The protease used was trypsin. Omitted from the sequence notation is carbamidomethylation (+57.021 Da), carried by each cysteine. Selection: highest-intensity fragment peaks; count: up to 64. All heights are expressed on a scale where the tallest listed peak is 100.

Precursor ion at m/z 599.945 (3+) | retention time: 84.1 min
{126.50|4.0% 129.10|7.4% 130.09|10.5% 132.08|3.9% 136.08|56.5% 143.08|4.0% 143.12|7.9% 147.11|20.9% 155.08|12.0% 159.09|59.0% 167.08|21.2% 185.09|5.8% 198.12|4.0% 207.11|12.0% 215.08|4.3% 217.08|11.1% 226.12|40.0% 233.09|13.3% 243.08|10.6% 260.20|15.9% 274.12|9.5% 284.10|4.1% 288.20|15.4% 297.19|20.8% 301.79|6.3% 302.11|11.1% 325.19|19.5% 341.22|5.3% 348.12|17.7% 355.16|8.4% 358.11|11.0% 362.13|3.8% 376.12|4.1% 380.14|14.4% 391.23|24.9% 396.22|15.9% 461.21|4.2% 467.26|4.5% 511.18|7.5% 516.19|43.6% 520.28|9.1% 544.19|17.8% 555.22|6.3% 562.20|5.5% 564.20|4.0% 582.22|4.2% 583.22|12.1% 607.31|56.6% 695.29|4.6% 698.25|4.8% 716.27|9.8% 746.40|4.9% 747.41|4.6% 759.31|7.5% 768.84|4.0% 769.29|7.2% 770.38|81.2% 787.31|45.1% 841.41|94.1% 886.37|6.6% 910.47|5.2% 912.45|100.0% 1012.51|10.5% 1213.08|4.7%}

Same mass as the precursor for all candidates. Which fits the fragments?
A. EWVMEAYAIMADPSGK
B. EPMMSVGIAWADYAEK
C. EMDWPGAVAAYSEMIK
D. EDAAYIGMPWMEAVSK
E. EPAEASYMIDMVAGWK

Candidate C. Matched b and y ions: 1 for A, 1 for B, 13 for C, 1 for D and 1 for E.

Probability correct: 99%
Fragment annotation:
147.11: y1 +K
260.20: y2 +I
391.23: y3 +M
520.28: y4 +E
607.31: y5 +S
770.38: y6 +Y
841.41: y7 +A
912.45: y8 +A
376.12: b3 +EMD
562.20: b4 +W
716.27: b6 +PG
787.31: b7 +A
886.37: b8 +V
129.10: y1-H2O
130.09: y1-NH3
243.08: b2-H2O
358.11: b3-H2O
544.19: b4-H2O
698.25: b6-H2O
769.29: b7-H2O
233.09: a2
348.12: a3
759.31: a7
143.08: int AA
155.08: int PG
217.08: int SE
226.12: int PGA
274.12: int DW-CO
302.11: int DW
325.19: int PGAV
362.13: int YSE-H2O
380.14: int YSE
396.22: int PGAVA
461.21: int SEMI
467.26: int PGAVAA
511.18: int YSEM
136.08: imm Y
159.09: imm W